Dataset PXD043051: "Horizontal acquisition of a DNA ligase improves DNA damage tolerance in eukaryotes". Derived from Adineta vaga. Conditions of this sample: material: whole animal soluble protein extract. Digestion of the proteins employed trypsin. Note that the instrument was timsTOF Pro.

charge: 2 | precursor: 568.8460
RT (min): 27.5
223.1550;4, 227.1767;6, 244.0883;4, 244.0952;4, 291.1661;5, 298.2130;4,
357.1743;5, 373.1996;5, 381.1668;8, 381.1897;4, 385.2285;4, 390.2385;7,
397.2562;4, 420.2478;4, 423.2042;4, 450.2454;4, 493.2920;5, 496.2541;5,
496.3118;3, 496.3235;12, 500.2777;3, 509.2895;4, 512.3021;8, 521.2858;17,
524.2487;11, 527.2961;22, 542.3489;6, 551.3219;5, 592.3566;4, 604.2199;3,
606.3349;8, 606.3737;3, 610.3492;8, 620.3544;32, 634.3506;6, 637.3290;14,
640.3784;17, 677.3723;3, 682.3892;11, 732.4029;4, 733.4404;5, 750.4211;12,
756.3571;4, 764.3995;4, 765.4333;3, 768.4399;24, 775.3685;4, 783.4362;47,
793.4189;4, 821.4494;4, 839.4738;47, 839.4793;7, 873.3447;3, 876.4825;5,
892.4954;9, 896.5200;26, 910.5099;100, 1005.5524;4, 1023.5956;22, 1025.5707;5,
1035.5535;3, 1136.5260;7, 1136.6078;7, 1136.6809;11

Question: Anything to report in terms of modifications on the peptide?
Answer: No, none.

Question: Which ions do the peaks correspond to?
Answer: y3 +GSK 291.1661, y4 +V 390.2385, y5 +H 527.2961, y6 +L 640.3784, y7 +Q 768.4399, y8 +A 839.4738, y8^2 420.2478, y9 +A 910.5099, y10 +L 1023.5956, y10^2 512.3021, b2 +IL 227.1767, b3 +A 298.2130, y5-18 509.2895, y7-18 750.4211, y9-18 892.4954, prec 1136.6809, internal HVGS 381.1897, internal AQLH 450.2454

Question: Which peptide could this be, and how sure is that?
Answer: {"ILAAQLHVGSK": 0.99}